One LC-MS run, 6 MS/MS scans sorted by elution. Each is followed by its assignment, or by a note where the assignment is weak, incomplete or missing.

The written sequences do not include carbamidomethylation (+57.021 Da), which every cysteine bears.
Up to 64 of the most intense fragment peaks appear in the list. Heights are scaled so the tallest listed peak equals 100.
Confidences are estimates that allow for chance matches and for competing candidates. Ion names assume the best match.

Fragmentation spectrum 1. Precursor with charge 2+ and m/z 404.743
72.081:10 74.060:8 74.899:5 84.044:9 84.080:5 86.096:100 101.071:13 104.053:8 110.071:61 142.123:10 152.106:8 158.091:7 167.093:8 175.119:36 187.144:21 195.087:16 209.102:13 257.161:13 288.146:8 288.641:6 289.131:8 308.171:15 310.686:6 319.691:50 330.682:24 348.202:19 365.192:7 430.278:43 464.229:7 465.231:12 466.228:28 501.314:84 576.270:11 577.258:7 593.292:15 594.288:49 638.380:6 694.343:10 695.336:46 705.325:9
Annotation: 175.119 y(1) +R, 430.278 y(4) +GVV, 501.314 y(5) +A, 638.380 y(6) +H, 319.691 y(6)++, 348.202 y(7)++ +G, 308.171 b(3) +LGH, 158.091 y(1)-NH3, 257.161 y(2)-NH3, 167.093 GH-CO internal, 195.087 GH internal, 209.102 HA internal, 365.192 HAGV internal, 72.081 imm(V), 86.096 imm(L/I), 110.071 imm(H)
Proposed sequence: LGHAGVVR
Confidence: 0.90
Modified residues: none; Formula: C35H61N13O9; Monoisotopic mass: 807.4715 Da; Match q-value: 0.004; From protein: T-complex protein 1 subunit epsilon (TGME49_202370, S8F368); Organism: Toxoplasma gondii; Order taken from the database: G5-V7

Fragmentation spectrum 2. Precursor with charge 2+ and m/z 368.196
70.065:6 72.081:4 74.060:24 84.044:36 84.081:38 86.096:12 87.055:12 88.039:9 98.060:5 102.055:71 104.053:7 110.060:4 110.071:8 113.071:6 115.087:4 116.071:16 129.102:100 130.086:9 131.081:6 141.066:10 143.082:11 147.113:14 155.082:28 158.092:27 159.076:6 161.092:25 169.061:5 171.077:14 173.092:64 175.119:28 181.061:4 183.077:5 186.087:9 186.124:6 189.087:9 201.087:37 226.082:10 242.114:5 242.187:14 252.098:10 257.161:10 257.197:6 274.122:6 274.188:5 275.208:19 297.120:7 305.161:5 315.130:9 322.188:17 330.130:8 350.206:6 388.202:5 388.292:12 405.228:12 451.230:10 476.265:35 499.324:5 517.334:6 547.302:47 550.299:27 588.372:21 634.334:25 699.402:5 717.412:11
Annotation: 175.119 y(1) +R, 274.188 y(2) +V, 405.228 y(3) +M, 476.265 y(4) +A, 547.302 y(5) +A, 634.334 y(6) +S, 189.087 b(2) +TS, 158.092 y(1)-NH3, 257.161 y(2)-NH3, 388.202 y(3)-NH3, 171.077 b(2)-H2O, 242.114 b(3)-H2O, 74.060 a(1), 161.092 a(2), 274.122 AAM internal, 72.081 imm(V), 104.053 imm(M)
Proposed sequence: TSAAMVR
Confidence: 0.99
Modified residues: none; Formula: C29H54N10O10S; Monoisotopic mass: 734.3745 Da; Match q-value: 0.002; From protein: Thioredoxin domain-containing protein (TGME49_204480, S8F2N8); Organism: Toxoplasma gondii; Order taken from the database: none
Probable co-eluting peptide: AENAEAELKK, 3+, precursor 368.20. Ions: 147.113 y(1), 201.087 b(2), 275.208 y(2), 315.130 b(3), 388.292 y(3), 517.334 y(4), 588.372 y(5), 717.412 y(6)

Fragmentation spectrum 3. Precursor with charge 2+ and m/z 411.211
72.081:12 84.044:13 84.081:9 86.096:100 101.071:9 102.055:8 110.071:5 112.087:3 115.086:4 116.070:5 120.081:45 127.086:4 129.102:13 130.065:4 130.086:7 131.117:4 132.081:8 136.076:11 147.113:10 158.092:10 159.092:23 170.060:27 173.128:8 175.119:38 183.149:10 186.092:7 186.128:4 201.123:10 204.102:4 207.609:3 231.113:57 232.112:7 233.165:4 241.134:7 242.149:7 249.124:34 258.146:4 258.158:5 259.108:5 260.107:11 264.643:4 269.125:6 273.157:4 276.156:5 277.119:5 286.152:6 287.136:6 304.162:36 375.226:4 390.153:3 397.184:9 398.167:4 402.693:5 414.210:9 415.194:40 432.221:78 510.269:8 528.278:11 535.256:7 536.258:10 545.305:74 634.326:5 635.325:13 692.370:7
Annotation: no assignments
Proposed sequence: unassigned

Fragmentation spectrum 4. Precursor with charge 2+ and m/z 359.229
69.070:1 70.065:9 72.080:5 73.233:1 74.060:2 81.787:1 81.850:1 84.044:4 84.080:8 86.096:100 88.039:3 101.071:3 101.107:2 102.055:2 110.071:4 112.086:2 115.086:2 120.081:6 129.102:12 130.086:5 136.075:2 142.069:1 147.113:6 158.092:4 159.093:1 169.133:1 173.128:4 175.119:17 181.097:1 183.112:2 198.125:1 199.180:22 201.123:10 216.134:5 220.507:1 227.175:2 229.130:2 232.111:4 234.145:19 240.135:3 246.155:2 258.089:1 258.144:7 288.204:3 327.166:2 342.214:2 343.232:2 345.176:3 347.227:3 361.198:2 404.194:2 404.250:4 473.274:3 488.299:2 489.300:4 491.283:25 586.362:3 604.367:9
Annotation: 147.113 y(1) +K, 234.145 y(2) +S, 347.227 y(3) +L, 404.250 y(4) +G, 491.283 y(5) +S, 604.367 y(6) +L, 227.175 b(2) +LL, 129.102 y(1)-H2O, 130.086 y(1)-NH3, 216.134 y(2)-H2O, 473.274 y(5)-H2O, 199.180 a(2), 173.128 LS-CO internal, 183.112 LS-H2O internal, 201.123 LS internal, 240.135 LSG-H2O internal, 258.144 LSG internal, 345.176 SGLS internal, 84.080 imm(K-NH3), 86.096 imm(L/I), 101.107 imm(K)
Proposed sequence: LLSGLSK
Confidence: 0.98
Modified residues: none; Formula: C32H60N8O10; Monoisotopic mass: 716.4432 Da; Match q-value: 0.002; From protein: Tyrosine kinase-like (TKL) protein (TGME49_301270, A0A125YK18); Organism: Toxoplasma gondii; Order taken from the database: none

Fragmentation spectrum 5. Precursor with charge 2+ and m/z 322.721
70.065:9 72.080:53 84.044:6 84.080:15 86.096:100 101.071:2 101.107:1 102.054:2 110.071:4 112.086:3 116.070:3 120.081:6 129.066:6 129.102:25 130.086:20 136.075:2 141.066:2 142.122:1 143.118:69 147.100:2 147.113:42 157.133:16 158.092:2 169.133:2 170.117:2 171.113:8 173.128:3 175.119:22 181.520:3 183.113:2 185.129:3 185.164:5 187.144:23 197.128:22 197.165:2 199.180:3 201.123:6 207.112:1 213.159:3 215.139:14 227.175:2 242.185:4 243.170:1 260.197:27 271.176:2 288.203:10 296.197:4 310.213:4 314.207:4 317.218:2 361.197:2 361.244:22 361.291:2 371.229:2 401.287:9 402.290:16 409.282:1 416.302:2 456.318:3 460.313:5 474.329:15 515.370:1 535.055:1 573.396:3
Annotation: no assignments
Proposed sequence: unassigned

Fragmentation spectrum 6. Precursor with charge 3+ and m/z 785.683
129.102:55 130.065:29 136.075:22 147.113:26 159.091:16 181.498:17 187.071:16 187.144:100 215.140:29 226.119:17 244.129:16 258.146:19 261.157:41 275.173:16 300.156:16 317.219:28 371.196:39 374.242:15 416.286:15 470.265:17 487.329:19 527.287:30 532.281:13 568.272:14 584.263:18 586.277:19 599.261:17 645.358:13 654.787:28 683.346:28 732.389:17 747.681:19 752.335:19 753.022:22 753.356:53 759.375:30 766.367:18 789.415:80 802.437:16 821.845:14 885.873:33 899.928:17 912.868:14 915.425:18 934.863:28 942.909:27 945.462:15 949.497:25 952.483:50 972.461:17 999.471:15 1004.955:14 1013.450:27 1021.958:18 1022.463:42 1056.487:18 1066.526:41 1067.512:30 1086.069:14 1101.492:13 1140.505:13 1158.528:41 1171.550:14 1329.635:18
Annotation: 147.113 y(1) +K, 470.265 y(4) +VHS, 300.156 y(5)++ +E, 129.102 y(1)-H2O, 599.261 b(5)-NH3, 934.863 b(15)-NH3++
Proposed sequence: KGCRNGVNCEFCHHEVHSK
Confidence: 0.60
Other contenders: another sequence or form (prob. 0.40)
Probable co-eluting peptide: KPGDDAVTMGEGMNYGSLEQQK, 3+, precursor 785.69. Ions: 275.173 y(2), 645.358 y(5), 732.389 y(6), 789.415 y(7), 915.425 b(9), 1101.492 b(11)

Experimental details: The sample is from Toxoplasma gondii ME49. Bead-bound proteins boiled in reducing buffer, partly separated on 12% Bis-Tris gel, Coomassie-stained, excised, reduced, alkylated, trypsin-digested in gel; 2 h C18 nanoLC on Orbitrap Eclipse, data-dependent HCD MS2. Sample conditions: strain: ME49; extract: in-gel tryptic digest. The sample was digested using trypsin. Instrument for these spectra: Orbitrap Eclipse.